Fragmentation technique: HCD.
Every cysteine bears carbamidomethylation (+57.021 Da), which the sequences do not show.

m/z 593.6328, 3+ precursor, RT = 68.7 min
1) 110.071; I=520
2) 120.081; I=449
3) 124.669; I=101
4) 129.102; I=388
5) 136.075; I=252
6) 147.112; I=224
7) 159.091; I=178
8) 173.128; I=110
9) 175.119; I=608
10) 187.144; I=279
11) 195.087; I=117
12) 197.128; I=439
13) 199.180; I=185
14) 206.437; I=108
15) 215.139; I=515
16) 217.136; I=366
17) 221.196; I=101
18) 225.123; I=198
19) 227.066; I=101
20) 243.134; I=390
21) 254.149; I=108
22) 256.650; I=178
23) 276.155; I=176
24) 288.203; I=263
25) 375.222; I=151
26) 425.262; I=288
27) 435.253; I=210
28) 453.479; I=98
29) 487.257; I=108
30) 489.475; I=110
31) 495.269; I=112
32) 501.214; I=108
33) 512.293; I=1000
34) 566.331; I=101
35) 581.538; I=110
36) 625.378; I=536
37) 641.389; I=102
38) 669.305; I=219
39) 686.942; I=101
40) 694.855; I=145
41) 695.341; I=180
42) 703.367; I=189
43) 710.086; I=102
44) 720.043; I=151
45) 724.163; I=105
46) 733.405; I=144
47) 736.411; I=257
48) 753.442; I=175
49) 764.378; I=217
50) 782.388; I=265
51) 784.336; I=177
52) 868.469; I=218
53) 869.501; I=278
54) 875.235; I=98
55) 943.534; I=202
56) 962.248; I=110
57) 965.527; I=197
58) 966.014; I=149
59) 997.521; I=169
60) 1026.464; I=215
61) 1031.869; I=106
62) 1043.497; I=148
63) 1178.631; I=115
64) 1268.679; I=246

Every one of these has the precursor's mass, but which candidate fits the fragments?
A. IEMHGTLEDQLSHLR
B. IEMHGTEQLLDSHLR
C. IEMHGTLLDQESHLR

IEMHGTLEDQLSHLR (A). The matched b and y ions number 15 for A, 9 for B and 11 for C.

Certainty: firm
Identified fragments:
  110.071 imm(H)
  175.119 y1
  195.087 int HG
  215.139 a2
  225.123 b2-H2O
  243.134 b2
  256.650 y4++
  288.203 y2
  425.262 y3
  495.269 y4-NH3
  512.293 y4
  625.378 y5
  669.305 b6
  694.855 y12-NH3++
  703.367 y12++
  736.411 y6-NH3
  753.442 y6
  764.378 b7-H2O
  782.388 b7
  868.469 y7
  997.521 y8
  1026.464 b9
  1268.679 y11